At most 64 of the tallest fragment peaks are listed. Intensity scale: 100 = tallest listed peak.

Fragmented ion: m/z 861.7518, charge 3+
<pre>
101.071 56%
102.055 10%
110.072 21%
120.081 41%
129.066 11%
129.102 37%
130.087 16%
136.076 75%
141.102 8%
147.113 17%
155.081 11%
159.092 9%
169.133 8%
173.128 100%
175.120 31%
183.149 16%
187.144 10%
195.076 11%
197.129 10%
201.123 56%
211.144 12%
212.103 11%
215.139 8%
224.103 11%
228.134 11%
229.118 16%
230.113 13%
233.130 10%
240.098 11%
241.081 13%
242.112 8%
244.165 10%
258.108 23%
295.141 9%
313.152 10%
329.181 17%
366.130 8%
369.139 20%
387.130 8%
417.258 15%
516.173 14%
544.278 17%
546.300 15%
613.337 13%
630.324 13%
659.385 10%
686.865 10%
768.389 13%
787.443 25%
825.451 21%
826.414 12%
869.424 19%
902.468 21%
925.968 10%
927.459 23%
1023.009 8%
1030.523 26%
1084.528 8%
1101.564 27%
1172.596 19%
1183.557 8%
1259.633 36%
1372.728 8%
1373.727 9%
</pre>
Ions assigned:
m/z 101.071: Q immonium
m/z 102.055: E immonium
m/z 136.076: Y immonium
m/z 173.128: a2
m/z 175.120: y1
m/z 201.123: b2
m/z 212.103: int. SAA-H2O
m/z 228.134: int. VQ
m/z 230.113: int. SAA
m/z 240.098: int. QE-H2O
m/z 258.108: int. QE
m/z 329.181: b3
m/z 366.130: int. SDY
m/z 417.258: y3
m/z 546.300: y4
m/z 630.324: y11(2+)
m/z 659.385: y5
m/z 686.865: y12(2+)
m/z 768.389: y13(2+)
m/z 787.443: y6
m/z 869.424: y15(2+)
m/z 902.468: y7
m/z 925.968: y16(2+)
m/z 1030.523: y8
m/z 1084.528: y9-NH3
m/z 1101.564: y9
m/z 1172.596: y10
m/z 1183.557: y20-NH3(2+)
m/z 1259.633: y11
m/z 1372.728: y12
m/z 1373.727: y12 iso1
Proposed peptide: TVQEQM[Oxidation]LSDYLSAAQDQLENKR
Confidence: 99%
Lower-ranked matches: none
Molecular formula: C107H175N31O41S; Calculated mass: 2582.2282 Da; Matched intensity: 60%; Backbone bonds with an ion: 16 of 21; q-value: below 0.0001; Neutral mass: 2582.234 Da

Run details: The analysed material came from Drosophila melanogaster. The digestion used trypsin. Run on Q Exactive, fragmented with HCD.